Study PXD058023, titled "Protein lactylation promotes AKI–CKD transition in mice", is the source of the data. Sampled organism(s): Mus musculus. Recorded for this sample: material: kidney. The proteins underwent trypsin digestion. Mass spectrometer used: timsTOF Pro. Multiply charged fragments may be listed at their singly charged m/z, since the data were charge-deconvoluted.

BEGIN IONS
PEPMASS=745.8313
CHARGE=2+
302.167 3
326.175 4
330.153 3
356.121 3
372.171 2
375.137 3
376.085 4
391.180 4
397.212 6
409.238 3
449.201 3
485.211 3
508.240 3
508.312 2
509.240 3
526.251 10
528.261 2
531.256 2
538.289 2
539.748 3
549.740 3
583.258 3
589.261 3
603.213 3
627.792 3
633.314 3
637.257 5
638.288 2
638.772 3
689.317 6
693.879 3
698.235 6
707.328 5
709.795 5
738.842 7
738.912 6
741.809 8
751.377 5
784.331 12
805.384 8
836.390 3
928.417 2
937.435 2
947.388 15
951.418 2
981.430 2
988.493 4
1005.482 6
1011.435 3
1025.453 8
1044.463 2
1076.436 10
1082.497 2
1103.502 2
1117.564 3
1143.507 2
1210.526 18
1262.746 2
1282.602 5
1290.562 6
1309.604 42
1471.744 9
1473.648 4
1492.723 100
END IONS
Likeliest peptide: EAK(hib)EYFADM(ox)ER
Match confidence: 90%
Monoisotopic mass: 1489.6395 Da
Precursor mass error: +5.7 ppm
Explained intensity: 18%
Cleavages seen: 5 of 10
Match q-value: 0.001
From protein: DNA topoisomerase 2-beta (Top2b, Q64511)
Protein positions: 632-642
Organism: Mus musculus
Measured neutral mass: 1489.648 Da
Assigned peaks:
b3-H2O 397.212
b4-H2O 526.251
y5 637.257
b5-H2O 689.317
b5 707.328
y6 784.331
b6-H2O 836.390
y7 947.388
y8 1076.436
y9 1290.562